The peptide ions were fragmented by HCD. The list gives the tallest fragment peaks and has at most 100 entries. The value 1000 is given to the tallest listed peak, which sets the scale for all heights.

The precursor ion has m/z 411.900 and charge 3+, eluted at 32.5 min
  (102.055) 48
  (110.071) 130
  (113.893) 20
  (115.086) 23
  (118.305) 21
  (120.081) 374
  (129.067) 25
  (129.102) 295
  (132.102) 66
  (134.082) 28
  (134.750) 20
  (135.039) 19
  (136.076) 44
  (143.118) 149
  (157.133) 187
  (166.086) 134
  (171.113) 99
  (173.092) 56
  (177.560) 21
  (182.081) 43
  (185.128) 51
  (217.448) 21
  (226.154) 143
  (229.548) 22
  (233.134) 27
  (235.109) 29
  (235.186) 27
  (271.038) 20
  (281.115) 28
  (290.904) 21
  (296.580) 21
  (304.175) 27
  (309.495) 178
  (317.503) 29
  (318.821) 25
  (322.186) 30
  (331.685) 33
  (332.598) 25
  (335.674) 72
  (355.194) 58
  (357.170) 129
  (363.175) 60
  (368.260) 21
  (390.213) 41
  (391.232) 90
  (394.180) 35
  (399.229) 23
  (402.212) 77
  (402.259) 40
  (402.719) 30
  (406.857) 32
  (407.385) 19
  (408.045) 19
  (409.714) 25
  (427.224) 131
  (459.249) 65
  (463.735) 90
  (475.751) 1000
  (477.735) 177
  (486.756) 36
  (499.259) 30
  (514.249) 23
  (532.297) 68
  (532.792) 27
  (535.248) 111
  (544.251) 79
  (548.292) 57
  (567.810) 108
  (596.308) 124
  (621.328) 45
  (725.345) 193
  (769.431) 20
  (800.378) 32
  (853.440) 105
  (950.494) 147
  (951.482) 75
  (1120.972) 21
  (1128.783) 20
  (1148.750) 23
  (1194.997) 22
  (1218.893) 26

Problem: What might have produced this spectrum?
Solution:
1. VAIPKEHHRF [99%]

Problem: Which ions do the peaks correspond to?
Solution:
  166.086 y1+
  322.186 y2+
  459.249 y3+
  596.308 y4+
  725.345 y5+
  363.175 y5++
  853.440 y6+
  427.224 y6++
  950.494 y7+
  475.751 y7++
  317.503 y7+++
  532.297 y8++
  567.810 y9++
  171.113 b2+
  304.175 y2-H2O+
  143.118 a2+
  157.133 AI-CO internal
  185.128 AI internal
  226.154 PK internal
  102.055 immonium E
  110.071 immonium H
  120.081 immonium F